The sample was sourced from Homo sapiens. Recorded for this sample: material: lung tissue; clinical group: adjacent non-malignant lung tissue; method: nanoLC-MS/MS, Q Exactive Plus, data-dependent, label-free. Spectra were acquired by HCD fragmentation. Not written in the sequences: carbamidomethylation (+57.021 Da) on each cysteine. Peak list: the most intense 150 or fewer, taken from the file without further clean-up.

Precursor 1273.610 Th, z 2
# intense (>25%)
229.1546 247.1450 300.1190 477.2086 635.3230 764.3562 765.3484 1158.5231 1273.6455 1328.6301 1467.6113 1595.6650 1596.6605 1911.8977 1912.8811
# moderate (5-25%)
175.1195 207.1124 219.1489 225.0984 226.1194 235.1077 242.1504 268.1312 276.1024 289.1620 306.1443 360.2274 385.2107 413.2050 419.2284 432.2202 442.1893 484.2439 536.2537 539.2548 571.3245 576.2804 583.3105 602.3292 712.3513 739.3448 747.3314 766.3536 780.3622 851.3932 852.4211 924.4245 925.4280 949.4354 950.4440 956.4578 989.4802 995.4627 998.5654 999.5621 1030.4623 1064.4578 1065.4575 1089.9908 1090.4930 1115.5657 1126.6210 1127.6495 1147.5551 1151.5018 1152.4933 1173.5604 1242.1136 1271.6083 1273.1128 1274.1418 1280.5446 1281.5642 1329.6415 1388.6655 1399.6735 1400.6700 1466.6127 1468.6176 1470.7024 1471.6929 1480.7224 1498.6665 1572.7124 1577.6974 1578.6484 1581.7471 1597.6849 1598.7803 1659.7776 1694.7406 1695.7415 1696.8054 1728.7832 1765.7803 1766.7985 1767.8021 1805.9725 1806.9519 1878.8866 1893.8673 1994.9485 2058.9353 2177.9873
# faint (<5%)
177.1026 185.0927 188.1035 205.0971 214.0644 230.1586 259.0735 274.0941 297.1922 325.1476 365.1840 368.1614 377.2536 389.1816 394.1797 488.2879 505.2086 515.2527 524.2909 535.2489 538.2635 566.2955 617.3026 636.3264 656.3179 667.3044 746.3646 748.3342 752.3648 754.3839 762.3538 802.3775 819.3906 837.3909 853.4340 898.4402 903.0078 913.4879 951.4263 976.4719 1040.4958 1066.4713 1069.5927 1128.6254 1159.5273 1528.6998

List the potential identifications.
VFLQM[+15.9949]PSEQAAGLYAGQYVHSSF
ID confidence: confident, 99%

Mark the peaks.
y4 = 477.2086 | y5 = 576.2804 | y6 = 739.3448 | y8 = 924.4245 | y9 = 995.4627 | y10 = 1158.5231 | y11 = 1271.6083 | y12 = 1328.6301 | y13 = 1399.6735 | y14 = 1470.7024 | y15 = 1598.7803 | y18 = 1911.8977 | y18++ = 956.4578 | y19 = 2058.9353 | b2 = 247.1450 | b3 = 360.2274 | b4 = 488.2879 | b5 = 635.3230 | b10 = 1147.5551 | y2-H2O = 235.1077 | y15-NH3 = 1581.7471 | y18-H2O = 1893.8673 | b5-CH4SO = 571.3245 | b7-NH3 = 802.3775 | a2 = 219.1489 | internal-AGL = 242.1504 | internal-FLQM[+15.9949] = 536.2537 | b5 iso1 = 636.3264 | y8 iso1 = 925.4280 | y10 iso1 = 1159.5273 | y12 iso1 = 1329.6415 | y13 iso1 = 1400.6700

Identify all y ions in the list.
y4, y5, y6, y8, y9, y10, y11, y12, y13, y14, y15, y18 and y19.

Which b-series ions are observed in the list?
b2, b3, b4, b5 and b10.

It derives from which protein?
Collagen alpha-1(VIII) chain (COL8A1, P27658), residues 714 to 736.

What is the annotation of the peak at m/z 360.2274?
At m/z 360.2274: b3, corresponding to the first 3 residues (VFL), charge 1+.